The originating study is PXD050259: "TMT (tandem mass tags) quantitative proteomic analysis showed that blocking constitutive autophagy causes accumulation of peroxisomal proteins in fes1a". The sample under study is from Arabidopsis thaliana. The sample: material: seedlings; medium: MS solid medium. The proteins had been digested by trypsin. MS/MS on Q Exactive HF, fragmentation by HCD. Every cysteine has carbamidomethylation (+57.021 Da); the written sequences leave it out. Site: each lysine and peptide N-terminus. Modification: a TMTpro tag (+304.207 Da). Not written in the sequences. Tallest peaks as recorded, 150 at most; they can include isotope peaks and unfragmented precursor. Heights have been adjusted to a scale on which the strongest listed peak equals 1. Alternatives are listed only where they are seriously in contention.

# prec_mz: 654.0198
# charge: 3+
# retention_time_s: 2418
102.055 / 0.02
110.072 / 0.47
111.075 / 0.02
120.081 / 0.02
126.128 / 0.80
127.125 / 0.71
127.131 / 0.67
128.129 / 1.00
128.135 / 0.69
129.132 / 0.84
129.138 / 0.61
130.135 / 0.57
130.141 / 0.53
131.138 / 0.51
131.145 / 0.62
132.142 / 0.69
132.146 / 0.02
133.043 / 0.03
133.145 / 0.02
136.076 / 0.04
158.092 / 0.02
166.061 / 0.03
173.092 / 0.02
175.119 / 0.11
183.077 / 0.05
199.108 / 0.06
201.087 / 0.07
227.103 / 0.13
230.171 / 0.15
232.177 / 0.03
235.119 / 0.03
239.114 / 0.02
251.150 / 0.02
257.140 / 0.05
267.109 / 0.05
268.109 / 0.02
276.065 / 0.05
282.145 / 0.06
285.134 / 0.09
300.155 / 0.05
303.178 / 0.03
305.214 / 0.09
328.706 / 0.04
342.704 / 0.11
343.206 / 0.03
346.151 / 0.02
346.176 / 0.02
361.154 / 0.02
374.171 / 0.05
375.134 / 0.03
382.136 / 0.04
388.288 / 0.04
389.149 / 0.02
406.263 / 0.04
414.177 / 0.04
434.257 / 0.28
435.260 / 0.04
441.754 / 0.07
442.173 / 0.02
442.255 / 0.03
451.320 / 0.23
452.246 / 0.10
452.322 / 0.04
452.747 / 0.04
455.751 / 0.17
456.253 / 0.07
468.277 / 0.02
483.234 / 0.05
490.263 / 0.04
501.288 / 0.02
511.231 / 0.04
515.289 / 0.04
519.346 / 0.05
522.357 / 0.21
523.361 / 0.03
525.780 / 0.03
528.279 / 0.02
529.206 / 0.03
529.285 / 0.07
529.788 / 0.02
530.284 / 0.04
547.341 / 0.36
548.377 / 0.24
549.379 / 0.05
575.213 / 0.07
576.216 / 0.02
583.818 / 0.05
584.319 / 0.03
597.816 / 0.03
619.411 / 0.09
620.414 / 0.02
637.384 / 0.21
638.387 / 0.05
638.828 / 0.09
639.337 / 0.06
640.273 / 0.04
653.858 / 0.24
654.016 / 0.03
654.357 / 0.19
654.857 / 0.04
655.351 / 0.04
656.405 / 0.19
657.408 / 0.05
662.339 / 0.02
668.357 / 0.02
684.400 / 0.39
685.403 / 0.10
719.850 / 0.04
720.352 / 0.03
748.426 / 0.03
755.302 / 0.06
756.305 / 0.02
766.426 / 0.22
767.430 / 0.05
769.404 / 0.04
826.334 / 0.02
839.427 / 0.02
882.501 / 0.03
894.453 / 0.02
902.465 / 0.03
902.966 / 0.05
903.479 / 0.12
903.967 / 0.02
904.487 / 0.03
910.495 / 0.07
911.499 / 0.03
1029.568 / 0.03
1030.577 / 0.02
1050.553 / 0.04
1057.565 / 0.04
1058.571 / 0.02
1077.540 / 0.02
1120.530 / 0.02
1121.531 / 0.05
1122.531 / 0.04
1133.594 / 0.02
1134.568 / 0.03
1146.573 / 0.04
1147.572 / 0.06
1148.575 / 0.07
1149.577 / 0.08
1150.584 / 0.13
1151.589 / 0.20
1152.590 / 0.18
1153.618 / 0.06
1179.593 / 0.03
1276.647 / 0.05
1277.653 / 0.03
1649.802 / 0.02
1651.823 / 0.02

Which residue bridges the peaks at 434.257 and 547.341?
For a gap of 113.084, the match is leucine or isoleucine (L/I), with residue mass 113.084.

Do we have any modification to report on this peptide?
No reportable modification.

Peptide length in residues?
Residues: 11.

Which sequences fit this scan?
ELHPEFHEDAK, almost certain

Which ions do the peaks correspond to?
| m/z | ion |
|---|---|
| 102.055 | imm. E |
| 110.072 | imm. H |
| 111.075 | imm. H iso1 |
| 120.081 | imm. F |
| 126.128 | reporter |
| 127.125 | reporter |
| 127.131 | reporter |
| 128.129 | reporter |
| 128.135 | reporter |
| 129.132 | reporter |
| 129.138 | reporter |
| 130.135 | reporter |
| 130.141 | reporter |
| 131.138 | reporter |
| 131.145 | reporter |
| 132.142 | reporter |
| 132.146 | reporter |
| 133.145 | reporter |
| 199.108 | internal PE-CO |
| 227.103 | internal PE |
| 235.119 | internal HP |
| 239.114 | internal HE-CO |
| 251.150 | internal LH |
| 257.140 | internal FH-CO |
| 267.109 | internal HE |
| 285.134 | internal FH |
| 305.214 | intact tag |
| 342.704 | b3^2 |
| 343.206 | b3^2 iso1 |
| 374.171 | internal PEF |
| 382.136 | internal HED |
| 406.263 | a1 |
| 414.177 | internal EFH |
| 434.257 | b1 |
| 435.260 | b1 iso1 |
| 451.320 | y1 |
| 452.246 | y5^2 |
| 452.322 | y1 iso1 |
| 452.747 | y5^2 iso1 |
| 455.751 | b5^2 |
| 456.253 | b5^2 iso1 |
| 511.231 | internal HPEF |
| 519.346 | a2 |
| 522.357 | y2 |
| 523.361 | y2 iso1 |
| 525.780 | y6^2 |
| 529.206 | internal FHED |
| 529.285 | b6^2 |
| 529.788 | b6^2 iso1 |
| 547.341 | b2 |
| 597.816 | b7^2 |
| 637.384 | y3 |
| 638.387 | y3 iso1 |
| 638.828 | y8^2 |
| 640.273 | internal PEFHE |
| 654.016 | p^3 |
| 656.405 | a3 |
| 657.408 | a3 iso1 |
| 662.339 | b8^2 |
| 684.400 | b3 |
| 685.403 | b3 iso1 |
| 719.850 | b9^2 |
| 720.352 | b9^2 iso1 |
| 755.302 | internal PEFHED |
| 756.305 | internal PEFHED iso1 |
| 766.426 | y4 |
| 767.430 | y4 iso1 |
| 882.501 | a5 |
| 903.479 | y5 |
| 904.487 | y5 iso1 |
| 910.495 | b5 |
| 911.499 | b5 iso1 |
| 1029.568 | a6 |
| 1030.577 | a6 iso1 |
| 1050.553 | y6 |
| 1057.565 | b6 |
| 1058.571 | b6 iso1 |
| 1179.593 | y7 |
| 1276.647 | y8 |
| 1277.653 | y8 iso1 |

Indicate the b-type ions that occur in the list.
b1, b2, b3, b5, b6, b7, b8 and b9.

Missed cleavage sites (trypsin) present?
No, none.

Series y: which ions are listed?
y1, y2, y3, y4, y5, y6, y7 and y8.